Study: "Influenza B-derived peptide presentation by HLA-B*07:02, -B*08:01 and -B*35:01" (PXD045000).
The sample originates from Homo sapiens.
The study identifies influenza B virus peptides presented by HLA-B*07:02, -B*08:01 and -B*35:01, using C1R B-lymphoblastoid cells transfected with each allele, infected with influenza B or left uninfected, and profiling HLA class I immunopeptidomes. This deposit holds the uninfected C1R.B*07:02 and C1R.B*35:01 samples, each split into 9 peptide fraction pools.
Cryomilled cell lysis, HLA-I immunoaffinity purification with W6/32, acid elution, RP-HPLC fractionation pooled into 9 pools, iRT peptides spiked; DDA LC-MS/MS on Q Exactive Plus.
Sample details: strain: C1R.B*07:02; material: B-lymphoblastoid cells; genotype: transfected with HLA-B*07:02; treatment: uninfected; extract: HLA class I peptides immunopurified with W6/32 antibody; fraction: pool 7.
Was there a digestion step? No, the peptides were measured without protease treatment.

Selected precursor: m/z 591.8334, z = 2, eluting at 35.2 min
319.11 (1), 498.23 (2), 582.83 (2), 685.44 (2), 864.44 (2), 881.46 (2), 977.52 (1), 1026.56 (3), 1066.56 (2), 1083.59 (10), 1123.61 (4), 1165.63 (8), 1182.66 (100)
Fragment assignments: 685.44 -> y6, 1026.56 -> y9, 498.23 -> b4, 881.46 -> b7, 864.44 -> b7-NH3, 977.52 -> b8-NH3, 582.83 -> parent-H2O++, 1182.66 -> parent
Rank 1: RPEDNIRLAV
Assignment confidence: fairly confident
Chemical formula: C50H87N17O16 | Error: +0.5 ppm | Share of listed intensity explained: 82% | Bonds covered: 3 of 9 | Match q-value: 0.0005 | Species: Homo sapiens | Precursor neutral mass: 1181.652 Da | Order taken from the database: P2-D4, N5-R7, L8-V10